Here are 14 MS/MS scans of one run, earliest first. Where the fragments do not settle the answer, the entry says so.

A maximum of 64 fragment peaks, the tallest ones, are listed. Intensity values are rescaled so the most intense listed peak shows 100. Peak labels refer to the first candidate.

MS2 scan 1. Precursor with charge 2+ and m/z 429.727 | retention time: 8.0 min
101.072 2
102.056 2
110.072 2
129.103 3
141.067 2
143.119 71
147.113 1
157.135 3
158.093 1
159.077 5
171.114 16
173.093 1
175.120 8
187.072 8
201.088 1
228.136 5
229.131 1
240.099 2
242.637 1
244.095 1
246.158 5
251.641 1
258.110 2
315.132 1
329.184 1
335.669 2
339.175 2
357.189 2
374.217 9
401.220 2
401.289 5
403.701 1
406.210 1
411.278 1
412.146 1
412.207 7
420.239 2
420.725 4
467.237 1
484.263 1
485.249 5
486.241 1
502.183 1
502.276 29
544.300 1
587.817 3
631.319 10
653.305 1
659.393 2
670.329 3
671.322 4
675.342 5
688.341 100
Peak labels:
175.120 y1 +R
246.158 y2 +A
374.217 y3 +Q
502.276 y4 +Q
251.641 y4++
631.319 y5 +E
688.341 y6 +G
401.220 y7++ +L
171.114 b2 +GL
228.136 b3 +G
158.093 y1-NH3
229.131 y2-NH3
357.189 y3-NH3
484.263 y4-H2O
485.249 y4-NH3
670.329 y6-H2O
335.669 y6-H2O++
143.119 a2
420.725 precursor-H2O++
159.077 int(GE-CO)
187.072 int(GE)
240.099 int(EQ-H2O)
258.110 int(EQ)
315.132 int(GEQ)
101.072 imm. Q
102.056 imm. E
Candidate peptides:
1. GLGEQQAR	very high

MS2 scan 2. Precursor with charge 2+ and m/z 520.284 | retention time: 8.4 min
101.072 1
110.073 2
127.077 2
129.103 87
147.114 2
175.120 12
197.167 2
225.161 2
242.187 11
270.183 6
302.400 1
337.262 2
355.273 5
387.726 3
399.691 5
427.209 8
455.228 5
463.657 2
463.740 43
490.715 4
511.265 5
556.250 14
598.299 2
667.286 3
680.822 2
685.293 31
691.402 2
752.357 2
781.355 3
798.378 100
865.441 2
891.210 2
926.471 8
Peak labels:
175.120 y1 +R
427.209 y3 +HD
556.250 y4 +E
685.293 y5 +E
798.378 y6 +L
399.691 y6++
926.471 y7 +K
463.740 y7++
242.187 b2 +IK
355.273 b3 +L
865.441 b7
667.286 y5-H2O
781.355 y6-NH3
455.228 y7-NH3++
225.161 b2-NH3
337.262 b3-H2O
110.073 imm. H
Candidate peptides:
1. IKLEEHDR	very high

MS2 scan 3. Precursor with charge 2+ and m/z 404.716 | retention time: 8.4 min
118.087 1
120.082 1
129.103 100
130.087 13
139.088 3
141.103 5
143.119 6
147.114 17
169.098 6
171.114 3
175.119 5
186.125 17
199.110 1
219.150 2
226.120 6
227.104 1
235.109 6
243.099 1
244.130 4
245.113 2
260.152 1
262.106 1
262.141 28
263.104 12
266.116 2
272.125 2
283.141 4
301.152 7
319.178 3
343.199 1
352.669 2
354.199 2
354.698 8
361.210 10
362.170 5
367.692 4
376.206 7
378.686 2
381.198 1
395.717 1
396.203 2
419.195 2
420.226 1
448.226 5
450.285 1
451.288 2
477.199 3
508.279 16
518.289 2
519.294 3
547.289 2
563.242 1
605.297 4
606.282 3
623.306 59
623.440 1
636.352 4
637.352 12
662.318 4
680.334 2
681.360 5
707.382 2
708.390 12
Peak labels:
147.114 y1 +K
262.141 y2 +D
361.210 y3 +V
508.279 y4 +F
623.306 y5 +D
376.206 y6++ +K
186.125 b2 +GK
301.152 b3 +D
448.226 b4 +F
547.289 b5 +V
662.318 b6 +D
129.103 y1-H2O
130.087 y1-NH3
244.130 y2-H2O
245.113 y2-NH3
343.199 y3-H2O
605.297 y5-H2O
606.282 y5-NH3
367.692 y6-NH3++
169.098 b2-NH3
283.141 b3-H2O
420.226 a4
519.294 a5
396.203 precursor-NH3++
235.109 int(DF-CO)
263.104 int(DF)
477.199 int(DFVD)
120.082 imm. F
Candidate peptides:
1. GKDFVDK	very high

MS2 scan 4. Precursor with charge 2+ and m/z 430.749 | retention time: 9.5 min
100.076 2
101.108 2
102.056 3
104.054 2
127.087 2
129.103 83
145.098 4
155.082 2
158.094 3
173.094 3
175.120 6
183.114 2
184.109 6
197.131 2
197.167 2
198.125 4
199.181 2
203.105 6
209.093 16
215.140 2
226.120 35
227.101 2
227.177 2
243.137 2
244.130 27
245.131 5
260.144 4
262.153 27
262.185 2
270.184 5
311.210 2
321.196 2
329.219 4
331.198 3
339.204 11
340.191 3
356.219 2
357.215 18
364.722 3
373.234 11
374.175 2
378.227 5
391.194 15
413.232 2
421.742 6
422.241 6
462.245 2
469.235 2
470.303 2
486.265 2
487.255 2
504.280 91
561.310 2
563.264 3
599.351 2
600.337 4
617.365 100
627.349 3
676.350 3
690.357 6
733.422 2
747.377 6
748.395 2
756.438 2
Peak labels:
175.120 y1 +R
262.153 y2 +S
391.194 y3 +E
504.280 y4 +L
617.365 y5 +I
373.234 y6++ +K
244.130 b2 +DK
357.215 b3 +I
470.303 b4 +L
158.094 y1-NH3
486.265 y4-H2O
487.255 y4-NH3
600.337 y5-NH3
364.722 y6-NH3++
226.120 b2-H2O
339.204 b3-H2O
340.191 b3-NH3
329.219 a3
421.742 precursor-H2O++
199.181 int(IL-CO)
215.140 int(LE-CO)
227.177 int(IL)
243.137 int(LE)
356.219 int(ILE)
101.108 imm. K
102.056 imm. E
422.241 precursor-H2O++ isotope
Candidate peptides:
1. DKILESR	very high

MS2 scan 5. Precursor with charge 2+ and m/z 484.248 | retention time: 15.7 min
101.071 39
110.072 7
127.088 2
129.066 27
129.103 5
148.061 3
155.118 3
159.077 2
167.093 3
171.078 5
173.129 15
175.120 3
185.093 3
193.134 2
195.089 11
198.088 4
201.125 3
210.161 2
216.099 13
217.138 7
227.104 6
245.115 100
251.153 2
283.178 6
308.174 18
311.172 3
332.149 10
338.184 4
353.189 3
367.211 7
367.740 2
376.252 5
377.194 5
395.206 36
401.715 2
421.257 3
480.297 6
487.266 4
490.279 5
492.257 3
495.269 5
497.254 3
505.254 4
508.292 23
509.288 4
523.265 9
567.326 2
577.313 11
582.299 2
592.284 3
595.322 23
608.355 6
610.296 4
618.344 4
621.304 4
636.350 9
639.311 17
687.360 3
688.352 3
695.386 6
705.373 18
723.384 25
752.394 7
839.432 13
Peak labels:
148.061 y1 +E
245.115 y2 +P
332.149 y3 +S
639.311 y6 +GHI
752.394 y7 +I
839.432 y8 +S
129.066 b2 +GA
216.099 b3 +S
523.265 b6 +IGH
636.350 b7 +I
723.384 b8 +S
227.104 y2-H2O
621.304 y6-H2O
198.088 b3-H2O
311.172 b4-H2O
505.254 b6-H2O
618.344 b7-H2O
705.373 b8-H2O
353.189 b8-H2O++
401.715 b9-H2O++
101.071 a2
495.269 a6
608.355 a7
695.386 a8
159.077 int(AS)
167.093 int(GH-CO)
173.129 int(SI-CO)
185.093 int(SP)
195.089 int(GH)
201.125 int(SI)
251.153 int(HI)
308.174 int(IGH)
338.184 int(HIS)
395.206 int(SIGH)
421.257 int(IGHI)
110.072 imm. H
Candidate peptides:
1. GASIGHISPE	very high

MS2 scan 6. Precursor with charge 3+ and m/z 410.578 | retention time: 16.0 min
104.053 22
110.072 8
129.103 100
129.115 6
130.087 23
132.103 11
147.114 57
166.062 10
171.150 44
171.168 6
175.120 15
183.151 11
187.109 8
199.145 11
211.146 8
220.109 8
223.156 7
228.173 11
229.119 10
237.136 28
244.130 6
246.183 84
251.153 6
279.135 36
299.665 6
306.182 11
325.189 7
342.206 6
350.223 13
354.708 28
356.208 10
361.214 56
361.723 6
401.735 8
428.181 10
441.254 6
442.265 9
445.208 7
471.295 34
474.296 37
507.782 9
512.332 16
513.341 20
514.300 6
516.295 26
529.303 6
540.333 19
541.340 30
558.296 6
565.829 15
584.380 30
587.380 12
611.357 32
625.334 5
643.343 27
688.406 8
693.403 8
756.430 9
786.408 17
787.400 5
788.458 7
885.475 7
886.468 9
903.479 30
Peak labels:
147.114 y1 +K
246.183 y2 +V
361.214 y3 +D
474.296 y4 +I
587.380 y5 +L
788.458 y7 +SN
903.479 y8 +D
516.295 y9++ +K
565.829 y10++ +V
199.145 b2 +VV
442.265 b4 +KD
529.303 b5 +S
643.343 b6 +N
756.430 b7 +L
129.103 y1-H2O
130.087 y1-NH3
228.173 y2-H2O
342.206 y6-H2O++
885.475 y8-H2O
507.782 y9-NH3++
625.334 b6-H2O
171.150 a2
229.119 int(ID)
244.130 int(KD)
445.208 int(KDSN)
Candidate peptides:
1. VVKDSNLIDVK	very high

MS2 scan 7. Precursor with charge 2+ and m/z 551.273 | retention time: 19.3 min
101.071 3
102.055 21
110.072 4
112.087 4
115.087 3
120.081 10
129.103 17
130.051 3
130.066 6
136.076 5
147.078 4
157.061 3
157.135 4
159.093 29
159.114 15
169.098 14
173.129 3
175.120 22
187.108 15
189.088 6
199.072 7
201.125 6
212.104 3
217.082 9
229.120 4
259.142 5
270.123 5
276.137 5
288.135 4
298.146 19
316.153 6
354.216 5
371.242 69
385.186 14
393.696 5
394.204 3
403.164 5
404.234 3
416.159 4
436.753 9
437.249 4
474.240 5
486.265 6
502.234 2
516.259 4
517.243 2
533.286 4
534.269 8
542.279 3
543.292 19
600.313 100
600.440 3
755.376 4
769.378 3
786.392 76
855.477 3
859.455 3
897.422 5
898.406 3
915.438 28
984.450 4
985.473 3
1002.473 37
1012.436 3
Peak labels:
175.120 y1 +R
371.242 y3 +PV
486.265 y4 +D
543.292 y5 +G
600.313 y6 +G
786.392 y7 +W
393.696 y7++
915.438 y8 +E
1002.473 y9 +S
187.108 b2 +VS
316.153 b3 +E
502.234 b4 +W
354.216 y3-NH3
769.378 y7-NH3
385.186 y7-NH3++
897.422 y8-H2O
898.406 y8-NH3
984.450 y9-H2O
169.098 b2-H2O
298.146 b3-H2O
159.114 a2
474.240 a4
189.088 int(SE-CO)
199.072 int(SE-H2O)
217.082 int(SE)
403.164 int(SEW)
416.159 int(WGGD)
102.055 imm. E
112.087 imm. R-NH3
159.093 imm. W
Candidate peptides:
1. VSEWGGDPVR	very high

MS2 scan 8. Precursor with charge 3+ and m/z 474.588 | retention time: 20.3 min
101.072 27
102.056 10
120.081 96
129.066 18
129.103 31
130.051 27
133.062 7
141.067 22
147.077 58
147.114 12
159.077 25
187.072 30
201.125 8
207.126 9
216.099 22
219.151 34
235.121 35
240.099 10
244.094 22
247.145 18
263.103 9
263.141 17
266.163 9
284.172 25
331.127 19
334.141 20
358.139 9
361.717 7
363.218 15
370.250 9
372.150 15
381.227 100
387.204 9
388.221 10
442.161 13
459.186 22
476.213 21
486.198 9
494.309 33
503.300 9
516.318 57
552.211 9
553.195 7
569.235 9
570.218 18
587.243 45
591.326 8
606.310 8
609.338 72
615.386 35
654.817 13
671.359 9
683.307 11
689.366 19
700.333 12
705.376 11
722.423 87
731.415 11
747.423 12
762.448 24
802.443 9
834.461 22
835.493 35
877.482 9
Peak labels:
147.114 y1 +K
284.172 y2 +H
381.227 y3 +P
494.309 y4 +L
609.338 y5 +D
722.423 y6 +L
361.717 y6++
835.493 y7 +I
216.099 b2 +TN
331.127 b3 +D
459.186 b4 +Q
587.243 b5 +Q
700.333 b6 +I
129.103 y1-H2O
266.163 y2-H2O
363.218 y3-H2O
591.326 y5-H2O
442.161 b4-NH3
569.235 b5-H2O
570.218 b5-NH3
683.307 b6-NH3
358.139 int(NDQ)
486.198 int(NDQQ)
101.072 imm. Q
Candidate peptides:
1. TNDQQILDLPHK	very high

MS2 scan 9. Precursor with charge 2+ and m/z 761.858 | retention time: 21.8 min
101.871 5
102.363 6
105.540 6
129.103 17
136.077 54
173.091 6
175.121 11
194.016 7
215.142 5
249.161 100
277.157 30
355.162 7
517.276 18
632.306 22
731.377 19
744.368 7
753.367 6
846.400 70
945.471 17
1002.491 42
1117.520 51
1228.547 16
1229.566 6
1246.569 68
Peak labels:
175.121 y1 +R
517.276 y4 +ENV
632.306 y5 +D
731.377 y6 +V
846.400 y7 +D
945.471 y8 +V
1002.491 y9 +G
1117.520 y10 +D
1246.569 y11 +E
277.157 b2 +YI
1228.547 y11-H2O
249.161 a2
136.077 imm. Y
Candidate peptides:
1. YIEDGVDVDENVR	very high

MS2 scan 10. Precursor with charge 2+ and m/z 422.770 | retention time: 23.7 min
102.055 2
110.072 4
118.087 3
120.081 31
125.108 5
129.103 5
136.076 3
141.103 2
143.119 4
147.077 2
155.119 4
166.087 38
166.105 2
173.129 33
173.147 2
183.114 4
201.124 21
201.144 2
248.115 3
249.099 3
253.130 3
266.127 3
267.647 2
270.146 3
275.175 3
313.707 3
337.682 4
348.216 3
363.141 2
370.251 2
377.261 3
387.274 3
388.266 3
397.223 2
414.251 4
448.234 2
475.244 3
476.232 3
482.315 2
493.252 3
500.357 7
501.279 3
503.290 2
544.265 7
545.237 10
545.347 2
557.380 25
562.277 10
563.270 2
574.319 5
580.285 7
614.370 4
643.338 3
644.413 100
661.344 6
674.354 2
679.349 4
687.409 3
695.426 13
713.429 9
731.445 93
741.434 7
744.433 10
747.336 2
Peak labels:
118.087 y1 +V
387.274 y3 +RI
500.357 y4 +L
557.380 y5 +G
644.413 y6 +S
731.445 y7 +S
201.124 b2 +LS
614.370 b6
370.251 y3-NH3
313.707 y6-H2O++
713.429 y7-H2O
183.114 b2-H2O
270.146 b3-H2O
173.129 a2
414.251 precursor-NH3++
Candidate peptides:
1. LSSGLRIV	very high

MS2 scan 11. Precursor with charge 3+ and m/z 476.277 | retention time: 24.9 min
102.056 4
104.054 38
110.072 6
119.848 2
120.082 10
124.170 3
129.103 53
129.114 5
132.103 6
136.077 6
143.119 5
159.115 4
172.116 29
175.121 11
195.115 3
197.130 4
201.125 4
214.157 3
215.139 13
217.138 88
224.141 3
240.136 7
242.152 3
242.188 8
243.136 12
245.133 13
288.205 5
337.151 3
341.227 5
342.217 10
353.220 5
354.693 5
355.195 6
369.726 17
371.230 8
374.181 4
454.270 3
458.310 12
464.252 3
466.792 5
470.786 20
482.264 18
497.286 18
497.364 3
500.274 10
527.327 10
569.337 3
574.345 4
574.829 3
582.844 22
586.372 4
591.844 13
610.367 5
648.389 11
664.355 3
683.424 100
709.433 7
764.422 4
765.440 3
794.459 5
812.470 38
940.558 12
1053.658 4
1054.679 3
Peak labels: none
Candidate peptides: not identified

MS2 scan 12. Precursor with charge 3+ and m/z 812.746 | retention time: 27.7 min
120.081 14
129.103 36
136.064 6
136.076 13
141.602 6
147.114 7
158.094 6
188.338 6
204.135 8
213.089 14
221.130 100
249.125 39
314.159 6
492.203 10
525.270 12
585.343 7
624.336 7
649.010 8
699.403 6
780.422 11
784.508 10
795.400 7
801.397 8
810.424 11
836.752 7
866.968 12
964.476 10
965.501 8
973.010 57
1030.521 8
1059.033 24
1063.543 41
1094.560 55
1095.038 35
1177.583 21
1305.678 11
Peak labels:
147.114 y1 +K
204.135 y2 +G
525.270 y5 +TGY
624.336 y6 +V
780.422 y8 +GV
1063.543 y11 +PGE
1177.583 y12 +N
1305.678 y13 +K
810.424 y16++ +SNL
866.968 y17++ +I
973.010 y19++ +PD
1030.521 y20++ +D
1059.033 y21++ +G
1094.560 y22++ +A
249.125 b2 +TF
492.203 b5 +AGD
129.103 y1-H2O
221.130 a2
213.089 int(DP)
120.081 imm. F
136.076 imm. Y
Candidate peptides:
1. TFAGDPDISNLKNPGEGVVTGYGK	very high

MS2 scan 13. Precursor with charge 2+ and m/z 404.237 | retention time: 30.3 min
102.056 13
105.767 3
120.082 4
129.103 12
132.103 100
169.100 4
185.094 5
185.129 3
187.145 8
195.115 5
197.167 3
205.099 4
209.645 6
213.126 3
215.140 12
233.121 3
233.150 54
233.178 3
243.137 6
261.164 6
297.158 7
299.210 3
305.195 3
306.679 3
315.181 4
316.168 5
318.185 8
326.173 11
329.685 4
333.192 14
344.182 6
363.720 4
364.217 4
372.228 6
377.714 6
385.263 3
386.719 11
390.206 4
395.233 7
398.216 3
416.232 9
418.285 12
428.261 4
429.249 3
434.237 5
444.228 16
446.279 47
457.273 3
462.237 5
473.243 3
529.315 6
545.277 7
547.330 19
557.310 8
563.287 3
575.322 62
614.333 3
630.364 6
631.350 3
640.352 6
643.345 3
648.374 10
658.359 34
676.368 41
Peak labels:
132.103 y1 +L
233.150 y2 +T
333.192 b3 +KGF
446.279 b4 +L
575.322 b5 +E
676.368 b6 +T
215.140 y2-H2O
344.182 y3-H2O
457.273 y4-H2O
169.100 b2-NH3
315.181 b3-H2O
316.168 b3-NH3
429.249 b4-NH3
557.310 b5-H2O
658.359 b6-H2O
329.685 b6-H2O++
305.195 a3
418.285 a4
547.330 a5
648.374 a6
395.233 precursor-H2O++
205.099 int(GF)
243.137 int(LE)
318.185 int(GFL)
390.206 int(FLE)
102.056 imm. E
120.082 imm. F
Candidate peptides:
1. KGFLETL	high

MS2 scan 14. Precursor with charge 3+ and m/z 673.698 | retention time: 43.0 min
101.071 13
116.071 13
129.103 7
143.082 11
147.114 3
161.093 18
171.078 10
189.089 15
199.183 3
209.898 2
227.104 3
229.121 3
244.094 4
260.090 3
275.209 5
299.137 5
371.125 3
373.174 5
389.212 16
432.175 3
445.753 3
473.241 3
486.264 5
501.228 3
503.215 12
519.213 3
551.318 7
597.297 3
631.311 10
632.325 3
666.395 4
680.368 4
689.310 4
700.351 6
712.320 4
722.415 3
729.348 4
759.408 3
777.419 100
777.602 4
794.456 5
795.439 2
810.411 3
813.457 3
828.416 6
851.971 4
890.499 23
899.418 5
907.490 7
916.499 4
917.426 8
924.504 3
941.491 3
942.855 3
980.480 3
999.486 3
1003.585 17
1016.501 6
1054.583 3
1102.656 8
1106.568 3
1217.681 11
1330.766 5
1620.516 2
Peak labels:
147.114 y1 +K
275.209 y2 +K
551.318 y4 +FE
680.368 y5 +E
777.419 y6 +P
389.212 y6++
890.499 y7 +I
445.753 y7++
1003.585 y8 +L
1102.656 y9 +V
1217.681 y10 +D
1330.766 y11 +L
794.456 y14++ +SGL
851.971 y15++ +D
189.089 b2 +ST
432.175 b4 +QD
519.213 b5 +S
689.310 b7 +GL
917.426 b9 +LD
1016.501 b10 +V
129.103 y1-H2O
759.408 y6-H2O
907.490 y16-NH3++
171.078 b2-H2O
299.137 b3-H2O
899.418 b9-H2O
161.093 a2
227.104 int(PE)
229.121 int(LD)
244.094 int(QD)
260.090 int(DSG)
373.174 int(DSGL)
503.215 int(PEFE)
631.311 int(PEFEK)
101.071 imm. Q
Candidate peptides:
1. STQDSGLLDVLIPEFEKK	very high

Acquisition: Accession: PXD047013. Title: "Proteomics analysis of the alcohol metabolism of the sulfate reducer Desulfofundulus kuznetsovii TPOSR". The sample was taken from Desulfofundulus sp. TPOSR. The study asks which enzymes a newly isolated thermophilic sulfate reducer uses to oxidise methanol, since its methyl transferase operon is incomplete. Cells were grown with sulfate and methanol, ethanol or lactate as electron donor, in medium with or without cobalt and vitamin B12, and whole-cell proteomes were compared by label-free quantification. Sample details: strain: TPOSR (DSM 110707); genome: GCF_011393055.1; material: cells; treatment: methanol (20 mM) as electron donor; time: mid-exponential phase. Proteins were subjected to digestion with trypsin. Instrument: Orbitrap Exploris 480; fragmentation: HCD.